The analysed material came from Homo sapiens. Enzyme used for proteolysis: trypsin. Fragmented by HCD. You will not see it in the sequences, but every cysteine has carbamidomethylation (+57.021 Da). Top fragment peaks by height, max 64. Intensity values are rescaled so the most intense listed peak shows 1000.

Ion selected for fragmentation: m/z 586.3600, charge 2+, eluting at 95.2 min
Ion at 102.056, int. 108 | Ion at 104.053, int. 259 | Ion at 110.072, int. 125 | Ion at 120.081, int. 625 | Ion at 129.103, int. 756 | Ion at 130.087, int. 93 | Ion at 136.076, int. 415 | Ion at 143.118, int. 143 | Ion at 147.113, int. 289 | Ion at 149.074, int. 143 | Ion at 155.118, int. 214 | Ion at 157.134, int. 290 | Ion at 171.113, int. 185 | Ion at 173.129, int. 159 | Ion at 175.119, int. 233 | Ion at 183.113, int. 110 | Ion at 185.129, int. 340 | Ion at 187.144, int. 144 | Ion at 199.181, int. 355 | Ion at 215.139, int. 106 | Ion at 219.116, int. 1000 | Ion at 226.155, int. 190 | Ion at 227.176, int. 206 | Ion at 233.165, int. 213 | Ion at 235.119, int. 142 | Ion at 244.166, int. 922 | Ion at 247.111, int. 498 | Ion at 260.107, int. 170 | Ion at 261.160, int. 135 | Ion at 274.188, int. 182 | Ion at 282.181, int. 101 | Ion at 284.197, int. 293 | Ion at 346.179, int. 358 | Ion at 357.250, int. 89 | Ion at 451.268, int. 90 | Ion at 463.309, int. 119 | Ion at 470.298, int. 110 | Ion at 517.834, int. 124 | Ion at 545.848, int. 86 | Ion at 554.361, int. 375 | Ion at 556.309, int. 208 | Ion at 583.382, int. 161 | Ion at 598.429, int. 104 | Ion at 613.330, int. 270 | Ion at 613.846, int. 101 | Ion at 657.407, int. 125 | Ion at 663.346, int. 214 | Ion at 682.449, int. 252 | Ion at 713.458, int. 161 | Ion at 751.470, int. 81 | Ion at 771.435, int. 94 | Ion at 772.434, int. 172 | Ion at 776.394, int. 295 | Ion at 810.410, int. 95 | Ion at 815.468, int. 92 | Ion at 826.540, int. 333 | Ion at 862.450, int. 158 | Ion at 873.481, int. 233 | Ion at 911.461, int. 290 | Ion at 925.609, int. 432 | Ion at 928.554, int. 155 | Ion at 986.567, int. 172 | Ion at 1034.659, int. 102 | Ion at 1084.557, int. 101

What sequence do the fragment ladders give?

The precursor appears at m/z 586.3600 with charge 2+; its neutral mass is 1170.705 Da.

Here is the y series, read from the C-terminus and starting from water plus a proton (19.018):
y1 147.113: +128.095 = K
y2 244.166: +97.053 = P
y3 357.250: +113.084 = L/I
y5 598.429: +241.179 = a gap, perhaps K + L/I
y6 713.458: +115.029 = D
y7 826.540: +113.082 = L/I
y8 925.609: +99.069 = V
The whole peptide (MH+) lies 246.10 above the last y ion, matching a gap, perhaps M(+15.99) + V

b series, N-terminal end first, starting from the mass of a proton (1.007):
b2 247.111: +246.104 = a gap, perhaps M(+15.99) + V
b3 346.179: +99.068 = V
b? 815.468: +469.289 = an unresolved gap
b? 928.554: +113.086 = L/I
End of the b ladder to MH+ - H2O: 225.15 = a gap, perhaps K + P

Sequence with mass gaps: {246.104}VLD{241.179}LPK. I and L are not distinguished.

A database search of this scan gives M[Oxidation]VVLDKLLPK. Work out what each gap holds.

- M[Oxidation]V: calculated 246.104, observed 246.104
- KL: calculated 241.179, observed 241.179
Its calculated mass is 1170.705 Da, and the precursor gives 1170.705.

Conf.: firm, 99%
Peaks accounted for:
| m/z | ion |
|---|---|
| 219.116 | a_2 |
| 244.166 | y_2 |
| 129.103 | y_1-H2O |
| 247.111 | b_2 |
| 925.609 | y_8 |
| 554.361 | prec-CH4SO(2+) |
| 346.179 | b_3 |
| 826.540 | y_7 |
| 147.113 | y_1 |
| 104.053 | Imm-M |
| 226.155 | y_2-H2O |
| 713.458 | y_6 |
| 928.554 | b_8 |
| 463.309 | y_8(2+) |
| 183.113 | b_2-CH4SO |
| 470.298 | internal-LDKL |
| 598.429 | y_5 |
| 282.181 | b_3-CH4SO |
| 130.087 | y_1-NH3 |
| 815.468 | b_7 |
| 357.250 | y_3 |
| 751.470 | b_7-CH4SO |